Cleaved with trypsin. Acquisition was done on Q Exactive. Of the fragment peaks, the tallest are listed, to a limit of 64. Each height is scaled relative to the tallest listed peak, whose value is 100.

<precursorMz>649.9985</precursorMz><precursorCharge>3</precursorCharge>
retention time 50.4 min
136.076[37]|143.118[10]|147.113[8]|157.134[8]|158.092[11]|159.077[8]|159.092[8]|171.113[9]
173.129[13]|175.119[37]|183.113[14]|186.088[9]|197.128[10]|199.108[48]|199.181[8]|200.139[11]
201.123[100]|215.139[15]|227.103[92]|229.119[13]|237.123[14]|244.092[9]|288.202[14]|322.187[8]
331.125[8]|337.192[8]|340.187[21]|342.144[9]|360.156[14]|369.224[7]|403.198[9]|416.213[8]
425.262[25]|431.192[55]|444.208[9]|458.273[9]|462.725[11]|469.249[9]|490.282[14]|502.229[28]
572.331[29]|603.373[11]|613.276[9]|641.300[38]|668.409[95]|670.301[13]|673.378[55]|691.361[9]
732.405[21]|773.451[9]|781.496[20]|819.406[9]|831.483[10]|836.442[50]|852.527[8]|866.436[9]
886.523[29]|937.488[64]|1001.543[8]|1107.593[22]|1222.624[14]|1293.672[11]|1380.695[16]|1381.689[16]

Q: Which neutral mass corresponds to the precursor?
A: The calculation (m/z − 1.00728) × 3 returns 1946.974 Da.

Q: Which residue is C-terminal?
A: It is arginine (R).

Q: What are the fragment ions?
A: 175.119 y1 +R | 288.202 y2 +L | 425.262 y3 +H | 572.331 y4 +F | 673.378 y5 +T | 337.192 y5^2+ | 836.442 y6 +Y | 937.488 y7 +T | 469.249 y7^2+ | 1107.593 y9 +GL | 1222.624 y10 +D | 1293.672 y11 +A | 1380.695 y12 +S | 229.119 b2 +DL | 158.092 y1-NH3 | 201.123 a2 | 244.092 int. ADG | 331.125 int. SADG | 340.187 int. LPE | 136.076 immonium Y | 1381.689 y12 iso1

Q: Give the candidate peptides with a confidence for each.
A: DLPEISADGLTYTFHLR
Certainty: confident, 99%
Lower-ranked matches: n/a